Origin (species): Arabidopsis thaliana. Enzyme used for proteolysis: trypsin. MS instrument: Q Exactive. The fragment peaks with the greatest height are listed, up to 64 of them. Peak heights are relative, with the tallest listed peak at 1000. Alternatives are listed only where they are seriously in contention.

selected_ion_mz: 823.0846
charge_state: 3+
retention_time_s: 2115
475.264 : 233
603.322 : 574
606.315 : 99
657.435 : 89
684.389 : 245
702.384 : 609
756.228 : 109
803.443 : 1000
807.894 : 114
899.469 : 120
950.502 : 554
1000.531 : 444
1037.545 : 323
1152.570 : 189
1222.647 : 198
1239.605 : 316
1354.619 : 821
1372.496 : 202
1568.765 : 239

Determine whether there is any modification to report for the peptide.
No, there is none to report.

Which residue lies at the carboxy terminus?
Arginine, written R.

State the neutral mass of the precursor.
Neutral mass: 2466.232 Da; formula: (m/z − 1.00728) × 3.

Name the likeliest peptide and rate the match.
VKVDEISQTIDSDSFTVQNSVR
Conf.: 0.99
Alternatives: none found

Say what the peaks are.
y4 = 475.264, y5 = 603.322, y6 = 702.384, y7 = 803.443, y8 = 950.502, y9 = 1037.545, y10 = 1152.570, y11 = 1239.605, y12 = 1354.619, y14 = 1568.765, b6 = 684.389, b8 = 899.469, b9 = 1000.531, b11-NH3++ = 606.315

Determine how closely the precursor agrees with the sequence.
The m/z should be 823.0819 in theory, so the error is +3.3 ppm.

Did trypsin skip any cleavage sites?
The peptide has 1, after K2.

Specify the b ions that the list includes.
b6, b8 and b9.